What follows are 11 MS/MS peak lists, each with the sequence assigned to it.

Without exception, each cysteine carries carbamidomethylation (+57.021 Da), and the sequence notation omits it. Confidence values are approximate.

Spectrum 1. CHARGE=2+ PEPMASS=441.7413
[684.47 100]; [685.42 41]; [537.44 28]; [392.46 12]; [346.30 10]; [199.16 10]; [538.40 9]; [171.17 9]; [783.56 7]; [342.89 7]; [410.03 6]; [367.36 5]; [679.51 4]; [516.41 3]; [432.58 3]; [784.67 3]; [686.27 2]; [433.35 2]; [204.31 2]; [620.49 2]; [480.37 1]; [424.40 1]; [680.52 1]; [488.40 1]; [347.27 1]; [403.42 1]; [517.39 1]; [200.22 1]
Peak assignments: 204.31 y2 +GK, 367.36 y3 +Y, 537.44 y5 +GL, 684.47 y6 +M[+15.9949], 342.89 y6++, 783.56 y7 +V, 392.46 y7++, 199.16 b2 +VV, 346.30 b3 +M[+15.9949], 403.42 b4 +G, 516.41 b5 +L, 679.51 b6 +Y, 171.17 a2, 517.39 b5 isotope, 538.40 y5 isotope, 680.52 b6 isotope, 685.42 y6 isotope, 784.67 y7 isotope
Call: VVM[+15.9949]GLYGK
Reliability: 0.99

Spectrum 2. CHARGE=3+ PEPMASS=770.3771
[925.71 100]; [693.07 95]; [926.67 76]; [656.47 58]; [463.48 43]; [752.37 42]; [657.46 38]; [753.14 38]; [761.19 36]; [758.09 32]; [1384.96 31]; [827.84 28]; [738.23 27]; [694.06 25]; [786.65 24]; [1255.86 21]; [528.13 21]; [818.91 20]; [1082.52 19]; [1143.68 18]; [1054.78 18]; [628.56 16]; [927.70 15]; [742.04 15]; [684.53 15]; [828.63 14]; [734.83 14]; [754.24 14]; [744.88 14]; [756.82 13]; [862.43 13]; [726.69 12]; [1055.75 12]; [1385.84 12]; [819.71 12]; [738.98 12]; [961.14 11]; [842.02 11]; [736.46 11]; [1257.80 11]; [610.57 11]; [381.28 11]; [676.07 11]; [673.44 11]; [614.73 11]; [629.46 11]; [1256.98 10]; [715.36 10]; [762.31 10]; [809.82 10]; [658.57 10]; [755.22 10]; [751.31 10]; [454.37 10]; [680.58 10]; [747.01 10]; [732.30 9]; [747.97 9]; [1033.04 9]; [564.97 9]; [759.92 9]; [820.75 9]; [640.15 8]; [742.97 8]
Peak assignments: 925.71 y9, 463.48 y9++, 1054.78 y10 +E, 673.44 b6, 786.65 b7 +L, 1255.86 b12, 1384.96 b13 +E, 693.07 b13++, 827.84 b16++ +PAT, 656.47 y6 or y13++, 926.67 y9 isotope, 1256.98 b12 isotope, 1385.84 b13 isotope
Call: DKENADLPDGSIEPATPPSEVK
Reliability: 0.90

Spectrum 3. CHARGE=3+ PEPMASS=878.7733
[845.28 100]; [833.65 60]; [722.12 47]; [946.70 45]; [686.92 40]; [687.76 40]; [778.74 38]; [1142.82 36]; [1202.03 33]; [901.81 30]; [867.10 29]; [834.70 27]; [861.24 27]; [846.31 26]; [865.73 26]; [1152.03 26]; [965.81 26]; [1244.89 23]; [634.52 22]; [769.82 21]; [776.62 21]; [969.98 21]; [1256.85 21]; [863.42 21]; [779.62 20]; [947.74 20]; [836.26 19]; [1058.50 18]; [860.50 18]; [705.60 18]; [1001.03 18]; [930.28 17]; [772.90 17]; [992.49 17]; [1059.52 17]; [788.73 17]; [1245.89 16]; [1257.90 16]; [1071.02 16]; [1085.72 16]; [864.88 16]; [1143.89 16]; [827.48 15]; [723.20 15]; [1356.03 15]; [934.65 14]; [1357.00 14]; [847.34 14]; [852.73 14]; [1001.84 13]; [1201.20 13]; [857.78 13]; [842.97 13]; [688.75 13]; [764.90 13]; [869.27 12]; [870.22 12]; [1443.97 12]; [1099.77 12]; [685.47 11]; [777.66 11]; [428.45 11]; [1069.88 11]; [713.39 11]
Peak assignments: 634.52 y5, 705.60 y6 +A, 776.62 y7 +A, 833.65 y8 +G, 946.70 y9 +L, 788.73 b15++, 845.28 b16++ +I, 901.81 b17++ +L, 930.28 b18++ +G, 965.81 b19++ +A, 1001.03 b20++ +A, 1152.03 b22++ +DW, 1201.20 b23++ +V, 1142.82 b22-H2O++, 836.26 b16-H2O++ or y23+++, 1244.89 b24++ or y23-H2O++, 777.66 y7 isotope, 834.70 y8 isotope, 947.74 y9 isotope
Call: AGQAIEKDDFVEASNILGAADWVSK
Reliability: 0.90

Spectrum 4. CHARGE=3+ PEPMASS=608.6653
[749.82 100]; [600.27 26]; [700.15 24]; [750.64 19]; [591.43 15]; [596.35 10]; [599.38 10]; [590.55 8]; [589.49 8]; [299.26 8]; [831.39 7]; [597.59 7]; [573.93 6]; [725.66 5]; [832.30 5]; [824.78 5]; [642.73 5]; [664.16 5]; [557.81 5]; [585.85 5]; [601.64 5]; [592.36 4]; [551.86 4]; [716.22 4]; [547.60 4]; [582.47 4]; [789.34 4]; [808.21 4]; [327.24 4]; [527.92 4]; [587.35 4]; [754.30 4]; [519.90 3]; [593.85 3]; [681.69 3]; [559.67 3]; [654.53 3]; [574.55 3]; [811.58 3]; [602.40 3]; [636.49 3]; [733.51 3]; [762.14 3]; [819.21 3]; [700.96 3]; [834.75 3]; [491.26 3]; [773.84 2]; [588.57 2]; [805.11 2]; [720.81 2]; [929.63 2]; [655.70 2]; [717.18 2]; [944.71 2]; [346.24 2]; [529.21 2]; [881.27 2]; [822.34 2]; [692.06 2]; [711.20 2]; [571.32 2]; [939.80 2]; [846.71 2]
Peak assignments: 589.49 y5, 700.15 y12++, 749.82 y13++ +V, 327.24 b2 +YY
Call: YYVDLPLKQDLEVTK
Reliability: 0.99

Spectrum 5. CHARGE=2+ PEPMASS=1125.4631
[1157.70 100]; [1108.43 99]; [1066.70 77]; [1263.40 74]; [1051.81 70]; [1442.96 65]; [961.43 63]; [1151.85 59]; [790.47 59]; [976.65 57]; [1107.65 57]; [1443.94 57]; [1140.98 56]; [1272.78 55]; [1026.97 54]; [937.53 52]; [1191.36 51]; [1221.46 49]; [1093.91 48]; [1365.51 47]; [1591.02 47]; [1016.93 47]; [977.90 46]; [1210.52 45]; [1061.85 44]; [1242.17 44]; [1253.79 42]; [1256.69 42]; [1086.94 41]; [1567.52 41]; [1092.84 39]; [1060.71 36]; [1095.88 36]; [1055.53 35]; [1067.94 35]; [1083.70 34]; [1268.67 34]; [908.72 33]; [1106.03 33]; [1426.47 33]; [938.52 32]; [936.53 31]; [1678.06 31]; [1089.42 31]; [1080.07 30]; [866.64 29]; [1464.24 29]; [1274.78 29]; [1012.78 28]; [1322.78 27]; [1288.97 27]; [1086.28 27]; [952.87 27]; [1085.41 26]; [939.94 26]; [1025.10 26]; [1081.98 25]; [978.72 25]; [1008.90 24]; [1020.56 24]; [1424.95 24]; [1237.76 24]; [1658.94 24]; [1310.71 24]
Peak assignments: 790.47 y6, 937.53 y7 +F, 1157.70 y9 +GY, 1272.78 y10 +D, 1442.96 y12 +GL, 1025.10 y17++, 1424.95 y12-H2O, 1658.94 y14-H2O, 938.52 y7 isotope, 1443.94 y12 isotope
Call: NSWGESFGLDGYFYM[+15.9949]EM[+15.9949]GK
Reliability: 0.90

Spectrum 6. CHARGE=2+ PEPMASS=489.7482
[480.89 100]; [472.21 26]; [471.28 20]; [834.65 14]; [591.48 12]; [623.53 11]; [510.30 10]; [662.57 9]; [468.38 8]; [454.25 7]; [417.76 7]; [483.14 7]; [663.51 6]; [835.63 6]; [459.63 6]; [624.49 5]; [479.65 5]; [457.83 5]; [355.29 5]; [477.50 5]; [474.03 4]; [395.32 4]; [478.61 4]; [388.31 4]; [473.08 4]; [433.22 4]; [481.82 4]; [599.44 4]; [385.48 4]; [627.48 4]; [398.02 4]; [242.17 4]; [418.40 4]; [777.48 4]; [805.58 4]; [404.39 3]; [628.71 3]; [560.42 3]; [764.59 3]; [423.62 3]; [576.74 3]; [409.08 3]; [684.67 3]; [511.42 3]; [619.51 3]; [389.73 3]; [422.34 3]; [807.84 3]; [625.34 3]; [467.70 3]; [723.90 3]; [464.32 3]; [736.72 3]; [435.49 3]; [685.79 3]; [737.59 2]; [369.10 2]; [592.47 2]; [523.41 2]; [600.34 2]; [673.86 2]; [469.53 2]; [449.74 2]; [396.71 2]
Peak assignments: 591.48 y5, 662.57 y6 +A, 777.48 y7 +D, 834.65 y8 +G, 388.31 b5, 480.89 prec-H2O++, 592.47 y5 isotope, 835.63 y8 isotope
Call: GSGDAPLSFK
Reliability: 0.98

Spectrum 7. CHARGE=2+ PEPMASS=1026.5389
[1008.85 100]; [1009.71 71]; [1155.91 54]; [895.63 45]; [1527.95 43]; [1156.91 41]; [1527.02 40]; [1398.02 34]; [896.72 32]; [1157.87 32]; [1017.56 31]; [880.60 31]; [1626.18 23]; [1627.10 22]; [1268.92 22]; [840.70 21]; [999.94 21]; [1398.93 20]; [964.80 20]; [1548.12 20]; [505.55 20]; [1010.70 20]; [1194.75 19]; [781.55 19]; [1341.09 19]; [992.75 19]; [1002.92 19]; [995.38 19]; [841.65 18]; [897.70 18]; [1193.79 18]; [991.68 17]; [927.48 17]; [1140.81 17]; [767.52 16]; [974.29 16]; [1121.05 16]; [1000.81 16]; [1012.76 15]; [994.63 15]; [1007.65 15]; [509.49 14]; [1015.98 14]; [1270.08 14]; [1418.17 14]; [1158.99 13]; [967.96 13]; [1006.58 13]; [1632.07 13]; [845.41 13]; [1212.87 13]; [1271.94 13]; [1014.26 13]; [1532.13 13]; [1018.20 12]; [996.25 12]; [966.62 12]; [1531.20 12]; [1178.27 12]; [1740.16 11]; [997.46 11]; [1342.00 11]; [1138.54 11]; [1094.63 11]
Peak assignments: 505.55 y4, 781.55 y6 +YL, 895.63 y7 +N, 1008.85 y8 +L, 1155.91 y9 +F, 1268.92 y10 +L, 1398.02 y11 +E, 1527.02 y12 +E, 1626.18 y13 +V, 1271.94 b11, 1548.12 b13 +YL, 509.49 b5-NH3, 1140.81 b10-NH3, 1632.07 b14-NH3, 1017.56 prec-H2O++, 896.72 y7 isotope, 1009.71 y8 isotope, 1156.91 y9 isotope, 1270.08 y10 isotope, 1398.93 y11 isotope, 1527.95 y12 isotope, 1627.10 y13 isotope
Call: QNALVEELFLNYLTQEK
Reliability: 0.99

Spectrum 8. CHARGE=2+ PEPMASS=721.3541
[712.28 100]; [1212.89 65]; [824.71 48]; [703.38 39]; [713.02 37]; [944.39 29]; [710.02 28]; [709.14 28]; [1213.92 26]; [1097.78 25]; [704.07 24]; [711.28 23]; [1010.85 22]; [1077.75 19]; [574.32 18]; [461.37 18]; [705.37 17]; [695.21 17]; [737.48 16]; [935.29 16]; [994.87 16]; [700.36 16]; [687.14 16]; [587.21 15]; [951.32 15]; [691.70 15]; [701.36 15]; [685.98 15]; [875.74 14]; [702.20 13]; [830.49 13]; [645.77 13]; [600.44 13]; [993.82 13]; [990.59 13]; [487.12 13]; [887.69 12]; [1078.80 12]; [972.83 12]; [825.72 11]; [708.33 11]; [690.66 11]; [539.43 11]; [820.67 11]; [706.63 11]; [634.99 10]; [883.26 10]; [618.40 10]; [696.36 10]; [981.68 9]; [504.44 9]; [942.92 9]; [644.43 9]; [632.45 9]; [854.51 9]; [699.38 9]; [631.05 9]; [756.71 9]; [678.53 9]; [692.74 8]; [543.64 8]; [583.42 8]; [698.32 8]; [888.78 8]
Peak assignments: 461.37 y4, 574.32 y5 +L, 737.48 y6 +Y, 824.71 y7 +S, 1010.85 y8 +W, 1097.78 y9 +S, 1212.89 y10 +D, 618.40 b5, 705.37 b6 +S, 981.68 b8 +YL, 600.44 b5-H2O, 712.28 prec-H2O++, 825.72 y7 isotope, 1213.92 y10 isotope
Call: TQDSWSYLNLSK
Reliability: 0.99

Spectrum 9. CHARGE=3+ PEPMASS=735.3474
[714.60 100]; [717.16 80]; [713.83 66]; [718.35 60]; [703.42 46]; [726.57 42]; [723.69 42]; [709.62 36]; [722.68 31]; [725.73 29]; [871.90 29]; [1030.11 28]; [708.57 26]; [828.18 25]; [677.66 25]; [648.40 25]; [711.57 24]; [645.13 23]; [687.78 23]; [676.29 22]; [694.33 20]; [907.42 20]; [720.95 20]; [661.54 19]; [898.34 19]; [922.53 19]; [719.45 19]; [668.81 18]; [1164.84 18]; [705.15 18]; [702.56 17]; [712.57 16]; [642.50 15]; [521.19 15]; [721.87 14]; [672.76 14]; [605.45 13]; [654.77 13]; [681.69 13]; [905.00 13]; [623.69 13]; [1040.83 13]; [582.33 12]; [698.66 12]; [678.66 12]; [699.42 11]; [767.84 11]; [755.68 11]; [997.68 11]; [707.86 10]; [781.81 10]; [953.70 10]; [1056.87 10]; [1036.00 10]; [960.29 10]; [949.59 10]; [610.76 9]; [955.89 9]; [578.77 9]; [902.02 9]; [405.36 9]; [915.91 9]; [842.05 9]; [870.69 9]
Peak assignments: 953.70 y10, 642.50 y13++ +QDS, 828.18 y17++, 694.33 b7, 676.29 b7-H2O
Call: M[+15.9949]DEASGSKVQDSSGHAANGVLK
Reliability: 0.90

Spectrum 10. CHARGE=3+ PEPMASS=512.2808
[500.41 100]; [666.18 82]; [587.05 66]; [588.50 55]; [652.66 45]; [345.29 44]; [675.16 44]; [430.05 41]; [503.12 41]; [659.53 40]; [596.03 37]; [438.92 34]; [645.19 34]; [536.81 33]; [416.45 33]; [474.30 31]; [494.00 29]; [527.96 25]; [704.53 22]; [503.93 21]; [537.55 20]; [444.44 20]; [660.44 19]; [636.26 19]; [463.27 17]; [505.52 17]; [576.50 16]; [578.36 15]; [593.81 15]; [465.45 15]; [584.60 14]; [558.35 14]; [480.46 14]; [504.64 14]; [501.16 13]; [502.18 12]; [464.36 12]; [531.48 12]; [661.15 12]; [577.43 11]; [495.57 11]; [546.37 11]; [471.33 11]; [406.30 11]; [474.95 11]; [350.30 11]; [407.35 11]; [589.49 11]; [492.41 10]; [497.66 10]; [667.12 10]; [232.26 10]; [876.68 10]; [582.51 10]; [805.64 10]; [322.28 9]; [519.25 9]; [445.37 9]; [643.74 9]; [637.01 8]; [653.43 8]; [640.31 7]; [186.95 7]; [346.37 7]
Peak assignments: 232.26 y2 +GR, 345.29 y3 +L, 444.44 y4 +V, 531.48 y5 +S, 588.50 y6 +G, 659.53 y7 +A, 416.45 y9++ +TA, 480.46 y10++ +Q, 536.81 y11++ +L, 593.81 y12++ +I, 675.16 y13++ +Y, 350.30 b3 +GEY, 463.27 b4 +I, 576.50 b5 +L, 704.53 b6 +Q, 438.92 b8++ +TA, 474.30 b9++ +A, 503.12 b10++ +G, 546.37 b11++ +S, 596.03 b12++ +V, 652.66 b13++ +L, 430.05 b8-H2O++, 494.00 b10-H2O++, 587.05 b12-H2O++, 322.28 a3, 589.49 y6 isotope, 660.44 y7 isotope
Call: GEYILQTAAGSVLGR
Reliability: 0.99

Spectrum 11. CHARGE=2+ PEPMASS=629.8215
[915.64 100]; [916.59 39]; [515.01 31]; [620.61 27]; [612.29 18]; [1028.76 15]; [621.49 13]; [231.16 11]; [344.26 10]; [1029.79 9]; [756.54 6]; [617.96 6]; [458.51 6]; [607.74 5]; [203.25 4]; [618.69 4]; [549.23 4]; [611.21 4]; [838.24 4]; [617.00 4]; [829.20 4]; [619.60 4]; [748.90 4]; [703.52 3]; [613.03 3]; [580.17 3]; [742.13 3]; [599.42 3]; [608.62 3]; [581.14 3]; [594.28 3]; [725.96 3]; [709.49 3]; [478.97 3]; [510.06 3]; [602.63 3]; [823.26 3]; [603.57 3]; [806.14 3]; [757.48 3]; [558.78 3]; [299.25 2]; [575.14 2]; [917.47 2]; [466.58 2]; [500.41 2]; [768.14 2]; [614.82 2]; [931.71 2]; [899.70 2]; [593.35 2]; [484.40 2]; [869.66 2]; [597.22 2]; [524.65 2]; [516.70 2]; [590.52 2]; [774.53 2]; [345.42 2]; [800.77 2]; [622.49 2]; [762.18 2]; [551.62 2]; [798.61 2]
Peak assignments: 703.52 y6, 915.64 y8 +PD, 1028.76 y9 +I, 515.01 y9++, 231.16 b2 +VM, 344.26 b3 +I, 203.25 a2, 620.61 prec-H2O++, 916.59 y8 isotope, 1029.79 y9 isotope
Call: VMIPDNVEVDK
Reliability: 0.90

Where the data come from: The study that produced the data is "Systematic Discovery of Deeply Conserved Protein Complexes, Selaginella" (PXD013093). Species: Selaginella moellendorffii. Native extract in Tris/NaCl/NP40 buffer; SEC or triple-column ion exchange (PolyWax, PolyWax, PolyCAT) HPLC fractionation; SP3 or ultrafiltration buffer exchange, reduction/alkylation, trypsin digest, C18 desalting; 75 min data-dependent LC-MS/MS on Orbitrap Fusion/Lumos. Proteins were subjected to digestion with trypsin. Instrument for these spectra: Orbitrap Fusion Lumos. Fragment masses are of low resolution, good to about 0.5 m/z.